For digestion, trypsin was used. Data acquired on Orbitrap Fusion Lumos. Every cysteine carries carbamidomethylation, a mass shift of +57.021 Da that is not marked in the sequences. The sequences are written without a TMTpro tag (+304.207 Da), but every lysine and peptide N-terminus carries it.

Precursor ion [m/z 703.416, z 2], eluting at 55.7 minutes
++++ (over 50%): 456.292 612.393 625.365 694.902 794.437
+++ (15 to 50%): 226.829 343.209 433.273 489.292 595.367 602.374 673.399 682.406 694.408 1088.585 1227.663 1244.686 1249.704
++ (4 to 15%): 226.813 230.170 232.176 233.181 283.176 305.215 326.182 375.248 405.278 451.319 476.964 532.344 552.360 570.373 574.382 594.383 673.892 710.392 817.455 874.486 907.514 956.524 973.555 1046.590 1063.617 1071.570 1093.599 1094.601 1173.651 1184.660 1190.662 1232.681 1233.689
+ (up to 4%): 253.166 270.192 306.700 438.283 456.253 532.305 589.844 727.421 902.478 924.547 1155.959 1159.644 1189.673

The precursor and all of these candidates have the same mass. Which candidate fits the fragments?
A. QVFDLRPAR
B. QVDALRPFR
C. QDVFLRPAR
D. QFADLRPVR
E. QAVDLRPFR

A
Number of matched b and y ions: 12 for A, 4 for B, 9 for C, 2 for D and 2 for E.

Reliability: near certain, 99%
What each peak is: int LR at 270.19 | tag ion at 305.22 | y5++ at 306.70 | y3-NH3 at 326.18 | y3 at 343.21 | a1 at 405.28 | b1 at 433.27 | int LRPA at 438.28 | b6++ at 532.31 | b2 at 532.34 | y5-NH3 at 595.37 | y5 at 612.39 | precursor-H2O++ at 694.41 | precursor-NH3++ at 694.90 | y6-NH3 at 710.39 | y6 at 727.42 | b4 at 794.44 | y7 at 874.49 | b5 at 907.51 | y8-NH3 at 956.52 | y8 at 973.56 | b6-NH3 at 1046.59 | b6 at 1063.62